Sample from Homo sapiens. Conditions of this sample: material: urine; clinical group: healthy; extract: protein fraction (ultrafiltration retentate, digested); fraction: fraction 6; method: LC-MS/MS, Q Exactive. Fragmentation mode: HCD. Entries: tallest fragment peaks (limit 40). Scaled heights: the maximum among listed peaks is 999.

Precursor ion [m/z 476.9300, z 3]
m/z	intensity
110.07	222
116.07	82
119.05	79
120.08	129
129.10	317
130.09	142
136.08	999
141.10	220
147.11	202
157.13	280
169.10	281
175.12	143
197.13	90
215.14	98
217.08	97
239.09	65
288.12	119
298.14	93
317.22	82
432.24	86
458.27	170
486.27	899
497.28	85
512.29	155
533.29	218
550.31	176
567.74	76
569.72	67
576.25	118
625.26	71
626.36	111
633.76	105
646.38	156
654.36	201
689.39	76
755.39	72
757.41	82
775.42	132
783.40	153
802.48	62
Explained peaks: 147.11 y1 | 317.22 y3 | 432.24 y4 | 533.29 y5 | 646.38 y6 | 775.42 y7 | 486.27 b4 | 654.36 b6 | 783.40 b7 | 129.10 y1-H2O | 130.09 y1-NH3 | 757.41 y7-H2O | 458.27 a4 | 626.36 a6 | 288.12 internal TDA | 298.14 internal EPA
Ranked matches:
1. RLSEPAELTDAVK, 0.99
Modifications: none
Precursor error: +4.3 ppm
From protein: Prostate-specific antigen (KLK3, P07288)
Location: 125-137
Organism: Homo sapiens
Precursor neutral mass: 1427.768 Da